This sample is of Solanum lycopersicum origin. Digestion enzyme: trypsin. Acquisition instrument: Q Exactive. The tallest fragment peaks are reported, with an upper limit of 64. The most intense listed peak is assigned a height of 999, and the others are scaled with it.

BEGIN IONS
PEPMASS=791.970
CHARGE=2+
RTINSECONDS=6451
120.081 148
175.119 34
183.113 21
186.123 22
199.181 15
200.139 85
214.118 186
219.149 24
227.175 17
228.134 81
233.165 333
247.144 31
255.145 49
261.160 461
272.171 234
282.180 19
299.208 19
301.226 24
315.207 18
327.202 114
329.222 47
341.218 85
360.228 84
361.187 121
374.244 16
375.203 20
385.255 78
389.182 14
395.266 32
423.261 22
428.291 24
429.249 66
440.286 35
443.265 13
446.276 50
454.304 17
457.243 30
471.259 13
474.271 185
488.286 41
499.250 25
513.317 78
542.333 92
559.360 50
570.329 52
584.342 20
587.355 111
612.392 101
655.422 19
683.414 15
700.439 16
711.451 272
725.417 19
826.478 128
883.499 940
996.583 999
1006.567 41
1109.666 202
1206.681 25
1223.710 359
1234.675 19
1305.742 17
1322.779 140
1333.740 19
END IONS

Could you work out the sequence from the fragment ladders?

The precursor sits at m/z 791.970 with charge 2+, so the neutral mass is 1581.925 Da.

The y ions, taken from the C-terminus, build up from water plus a proton (19.018):
y1 175.119: +156.101 = R
y2 272.171: +97.052 = P
y3 385.255: +113.084 = L/I
y4 513.317: +128.062 = Q
y6 711.451: +198.134 = perhaps V + V
y7 826.478: +115.027 = D
y8 883.499: +57.021 = G
y9 996.583: +113.084 = L/I
y10 1109.666: +113.083 = L/I
y11 1223.710: +114.044 = N
y12 1322.779: +99.069 = V
MH+ - last y ion: 260.15 = a gap that may be F + L/I (this step gives no order)

Starting from a proton (1.007), the b series reads from the N-terminus:
b2 261.160: +260.153 = a gap that may be F + L/I (this step gives no order)
b3 360.228: +99.068 = V
b4 474.271: +114.043 = N
b5 587.355: +113.084 = L/I
b6 700.439: +113.084 = L/I

Partial sequence: {260.153}VNLLGD{198.134}QLPR. Mass does not tell L from I, so L stands for either.

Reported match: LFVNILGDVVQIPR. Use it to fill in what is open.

LF accounts for the 260.153 gap (calc. 260.152).
VV accounts for the 198.134 gap (calc. 198.137).
Calculated mass 1581.924 Da; observed 1581.925 Da.

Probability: 99%
Annotation: {"y1+": 175.119, "y2+": 272.171, "y3+": 385.255, "y4+": 513.317, "y6+": 711.451, "y7+": 826.478, "y8+": 883.499, "y9+": 996.583, "y10+": 1109.666, "y11+": 1223.710, "y12+": 1322.779, "b2+": 261.160, "b3+": 360.228, "b4+": 474.271, "b5+": 587.355, "b6+": 700.439, "y2-NH3+": 255.145, "y11-NH3+": 1206.681, "y12-NH3+": 1305.742, "b4-NH3+": 457.243, "b5-NH3+": 570.329, "b6-NH3+": 683.414, "a2+": 233.165, "a4+": 446.276, "a5+": 559.360, "internal VN-CO": 186.123, "internal IL-CO": 199.181, "internal NI-CO": 200.139, "internal VN": 214.118, "internal FV-CO": 219.149, "internal IL": 227.175, "internal NI": 228.134, "internal FV": 247.144, "internal VNI": 327.202, "internal NIL": 341.218, "internal FVN": 361.187, "internal VNIL": 440.286, "immonium F": 120.081}